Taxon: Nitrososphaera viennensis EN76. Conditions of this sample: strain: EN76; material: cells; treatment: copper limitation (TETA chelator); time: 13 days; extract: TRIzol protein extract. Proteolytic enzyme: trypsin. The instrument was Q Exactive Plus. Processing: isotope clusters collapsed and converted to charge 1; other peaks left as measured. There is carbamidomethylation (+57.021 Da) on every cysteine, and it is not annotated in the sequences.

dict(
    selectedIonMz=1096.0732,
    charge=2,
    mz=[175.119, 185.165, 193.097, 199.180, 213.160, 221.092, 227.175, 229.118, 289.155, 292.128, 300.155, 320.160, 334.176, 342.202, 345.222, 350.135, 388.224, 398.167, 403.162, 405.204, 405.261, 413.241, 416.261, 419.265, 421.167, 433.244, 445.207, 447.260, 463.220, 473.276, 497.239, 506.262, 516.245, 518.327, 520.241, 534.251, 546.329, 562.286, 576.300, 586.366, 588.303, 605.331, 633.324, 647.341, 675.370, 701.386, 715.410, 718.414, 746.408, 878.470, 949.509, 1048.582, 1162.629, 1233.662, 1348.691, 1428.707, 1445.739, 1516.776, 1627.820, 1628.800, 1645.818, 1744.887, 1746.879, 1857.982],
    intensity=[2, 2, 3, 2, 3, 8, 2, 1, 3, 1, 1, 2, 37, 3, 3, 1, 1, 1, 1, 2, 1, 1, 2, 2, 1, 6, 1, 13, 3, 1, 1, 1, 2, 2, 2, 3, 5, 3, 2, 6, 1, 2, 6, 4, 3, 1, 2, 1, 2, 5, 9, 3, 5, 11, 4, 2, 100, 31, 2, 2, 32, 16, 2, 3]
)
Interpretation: GYIIVEAPDANVAYEGLAGIR
P(correct): 99%
Elemental formula: C99H155N25O31; Precursor error: -0.1 ppm; Matched intensity: 86%; Precursor neutral mass: 2190.132 Da; Residues whose order the peaks leave open: G1-Y2, G16-L17, G19-I20
Matched peaks: 175.12 -> y1 | 185.17 -> internal IV-CO | 193.10 -> a2 | 199.18 -> internal II-CO | 213.16 -> internal IV | 221.09 -> b2 | 227.18 -> internal II | 229.12 -> internal VE | 300.16 -> internal VEA | 334.18 -> b3 | 342.20 -> internal IVE | 345.22 -> y3 | 350.14 -> internal YEG | 398.17 -> internal PDAN | 413.24 -> internal IVEA | 416.26 -> y4 | 419.27 -> a4 | 447.26 -> b4 | 463.22 -> internal VAYE | 497.24 -> internal PDANV | 546.33 -> b5 | 586.37 -> y6 | 675.37 -> b6 | 715.41 -> y7 | 718.41 -> a7 | 746.41 -> b7 | 878.47 -> y8 | 949.51 -> y9 | 1048.58 -> y10 | 1162.63 -> y11 | 1233.66 -> y12 | 1348.69 -> y13 | 1428.71 -> y14-NH3 | 1445.74 -> y14 | 1516.78 -> y15 | 1627.82 -> y16-H2O | 1628.80 -> y16-NH3 | 1645.82 -> y16 | 1744.89 -> y17 | 1857.98 -> y18